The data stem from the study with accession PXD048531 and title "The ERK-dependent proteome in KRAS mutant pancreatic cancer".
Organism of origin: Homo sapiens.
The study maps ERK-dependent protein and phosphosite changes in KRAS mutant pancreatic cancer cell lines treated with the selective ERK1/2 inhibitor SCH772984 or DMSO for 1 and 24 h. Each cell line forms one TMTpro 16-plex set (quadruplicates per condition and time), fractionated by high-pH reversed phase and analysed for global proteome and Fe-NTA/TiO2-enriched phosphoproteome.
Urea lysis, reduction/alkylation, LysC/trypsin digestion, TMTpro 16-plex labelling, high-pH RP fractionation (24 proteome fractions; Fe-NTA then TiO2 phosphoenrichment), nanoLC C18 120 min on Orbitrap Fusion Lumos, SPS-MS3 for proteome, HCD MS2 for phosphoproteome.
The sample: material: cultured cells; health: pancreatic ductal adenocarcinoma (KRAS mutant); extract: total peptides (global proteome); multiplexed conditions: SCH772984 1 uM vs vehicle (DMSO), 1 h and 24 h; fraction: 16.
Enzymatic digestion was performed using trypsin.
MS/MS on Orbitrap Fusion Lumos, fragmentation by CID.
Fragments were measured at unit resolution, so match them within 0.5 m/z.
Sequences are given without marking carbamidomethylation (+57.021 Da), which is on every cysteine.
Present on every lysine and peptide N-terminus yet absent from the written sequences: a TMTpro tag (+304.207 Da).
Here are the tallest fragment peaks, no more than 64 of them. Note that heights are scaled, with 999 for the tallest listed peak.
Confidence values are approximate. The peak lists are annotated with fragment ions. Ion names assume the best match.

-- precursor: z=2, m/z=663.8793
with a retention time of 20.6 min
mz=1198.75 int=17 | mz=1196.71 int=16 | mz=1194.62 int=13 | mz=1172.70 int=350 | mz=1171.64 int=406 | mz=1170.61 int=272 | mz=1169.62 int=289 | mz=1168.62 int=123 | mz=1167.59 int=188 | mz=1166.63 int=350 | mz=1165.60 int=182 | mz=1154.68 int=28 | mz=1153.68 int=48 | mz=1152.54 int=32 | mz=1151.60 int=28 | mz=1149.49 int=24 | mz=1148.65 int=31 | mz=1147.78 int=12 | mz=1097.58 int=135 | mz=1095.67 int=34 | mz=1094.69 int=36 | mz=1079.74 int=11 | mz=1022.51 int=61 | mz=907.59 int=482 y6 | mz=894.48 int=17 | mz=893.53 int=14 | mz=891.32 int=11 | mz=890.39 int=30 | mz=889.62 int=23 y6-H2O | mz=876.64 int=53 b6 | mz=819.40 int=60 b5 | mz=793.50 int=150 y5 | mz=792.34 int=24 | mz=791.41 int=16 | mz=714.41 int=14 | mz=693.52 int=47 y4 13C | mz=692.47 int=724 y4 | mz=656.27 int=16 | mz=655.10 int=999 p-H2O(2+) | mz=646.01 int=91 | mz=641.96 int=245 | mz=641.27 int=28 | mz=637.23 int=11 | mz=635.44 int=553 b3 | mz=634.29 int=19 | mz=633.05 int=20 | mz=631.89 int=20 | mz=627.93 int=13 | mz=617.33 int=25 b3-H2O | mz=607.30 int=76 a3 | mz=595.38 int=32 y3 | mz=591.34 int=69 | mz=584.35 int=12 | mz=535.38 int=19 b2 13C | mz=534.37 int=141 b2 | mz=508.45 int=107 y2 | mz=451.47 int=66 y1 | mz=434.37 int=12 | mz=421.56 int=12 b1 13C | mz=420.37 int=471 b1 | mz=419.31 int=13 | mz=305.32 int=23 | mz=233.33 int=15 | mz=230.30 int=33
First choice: DNTPSGK
Conf.: 99%
Modifications: only the fixed ones; Theoretical neutral mass: 1325.7436 Da; Mass error: +0.3 ppm; Matched intensity: 54%; Species: Homo sapiens; Precursor neutral mass: 1325.744 Da; Stretches of unproven order: none